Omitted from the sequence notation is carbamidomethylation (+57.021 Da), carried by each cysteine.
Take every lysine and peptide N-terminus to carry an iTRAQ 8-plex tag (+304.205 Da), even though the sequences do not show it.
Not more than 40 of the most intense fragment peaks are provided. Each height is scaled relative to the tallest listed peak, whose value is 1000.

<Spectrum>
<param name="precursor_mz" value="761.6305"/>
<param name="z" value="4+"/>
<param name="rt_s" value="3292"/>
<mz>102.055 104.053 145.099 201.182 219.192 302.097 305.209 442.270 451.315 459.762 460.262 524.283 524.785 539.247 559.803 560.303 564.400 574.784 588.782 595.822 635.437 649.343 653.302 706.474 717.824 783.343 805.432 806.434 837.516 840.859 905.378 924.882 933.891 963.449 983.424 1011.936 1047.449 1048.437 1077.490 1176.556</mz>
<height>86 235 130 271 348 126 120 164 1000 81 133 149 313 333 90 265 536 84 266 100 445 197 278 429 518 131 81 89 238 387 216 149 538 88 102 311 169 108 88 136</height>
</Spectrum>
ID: HGEYGDNVEEMDEGVGALMAALK, probability 0.99
Modified residues: only the fixed ones | Formula: C116[13C]14H207N33[15N]2O44S2 | Explained intensity: 75% | Cleavages seen: 18 of 22 | From protein: Putative arylsulfatase D-like (C7M84_016689, A0A423SM42) | Protein positions: 323-345 | Taxon: Penaeus vannamei | Order not fixed by the main ion series: G2-D6
Fragment annotation:
451.32,y1
564.40,y2
635.44,y3
706.47,y4
837.52,y5
805.43,y13 2+
442.27,b1
963.45,b6
1077.49,b7
539.25,b7 2+
1176.56,b8
588.78,b8 2+
653.30,b9 2+
717.82,b10 2+
783.34,b11 2+
840.86,b12 2+
905.38,b13 2+
933.89,b14 2+
983.42,b15 2+
1011.94,b16 2+
1047.45,b17 2+
924.88,b14-H2O 2+
302.10,internal DEG
102.06,imm E
104.05,imm M
305.21,whole tag

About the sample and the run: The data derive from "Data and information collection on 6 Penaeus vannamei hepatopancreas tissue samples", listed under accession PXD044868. The biological material was derived from Penaeus vannamei. Shrimp (Penaeus vannamei) were injected with dsRNA against interferon regulatory factor (PvIRF) or control EGFP dsRNA, then infected with white spot syndrome virus 12 h later. Hepatopancreas was collected 12 h after infection, pooled into three subgroups per group, and profiled by iTRAQ quantitative proteomics. The sample: material: hepatopancreas; treatment: white spot syndrome virus infection; time: 12 h post infection. The proteins had been digested by trypsin. What were the spectra measured on? Q Exactive HF.